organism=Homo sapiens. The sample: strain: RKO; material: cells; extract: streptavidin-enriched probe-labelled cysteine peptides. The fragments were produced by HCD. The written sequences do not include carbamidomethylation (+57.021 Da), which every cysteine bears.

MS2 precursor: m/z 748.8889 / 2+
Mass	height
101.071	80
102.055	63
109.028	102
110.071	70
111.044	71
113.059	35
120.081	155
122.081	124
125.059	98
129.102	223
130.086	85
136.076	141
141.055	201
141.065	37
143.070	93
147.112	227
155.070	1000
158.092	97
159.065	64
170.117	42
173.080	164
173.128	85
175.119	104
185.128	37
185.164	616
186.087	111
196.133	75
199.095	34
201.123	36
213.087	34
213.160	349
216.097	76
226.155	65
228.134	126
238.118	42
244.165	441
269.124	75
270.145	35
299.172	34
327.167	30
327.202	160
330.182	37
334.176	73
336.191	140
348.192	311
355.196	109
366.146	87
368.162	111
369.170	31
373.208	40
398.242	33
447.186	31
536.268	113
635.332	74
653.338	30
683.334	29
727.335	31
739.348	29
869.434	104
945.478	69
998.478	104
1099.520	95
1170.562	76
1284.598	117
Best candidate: VLNATESFVYEPK
Chance of being right: 99%
Modifications: none | Chemical formula: C69H105N15O22 | Precursor mass error: +4.9 ppm | Cleavages seen: 10 of 12 | Source protein: Gamma-interferon-inducible protein 16 (IFI16, Q16666) | Position in protein: 582-594 | Precursor neutral mass: 1495.763 Da
Fragment matches: imm. E at 102.06 | imm. F at 120.08 | y1-H2O at 129.10 | y1-NH3 at 130.09 | imm. Y at 136.08 | y1 at 147.11 | a2 at 185.16 | b2 at 213.16 | y2-H2O at 226.16 | y2 at 244.17 | LNA internal at 299.17 | b3 at 327.20 | SFV internal at 334.18 | y3-H2O at 355.20 | y3 at 373.21 | b4 at 398.24 | y4 at 536.27 | y5 at 635.33 | y7 at 869.43 | y8 at 998.48 | y9 at 1099.52 | y10 at 1170.56 | y11 at 1284.60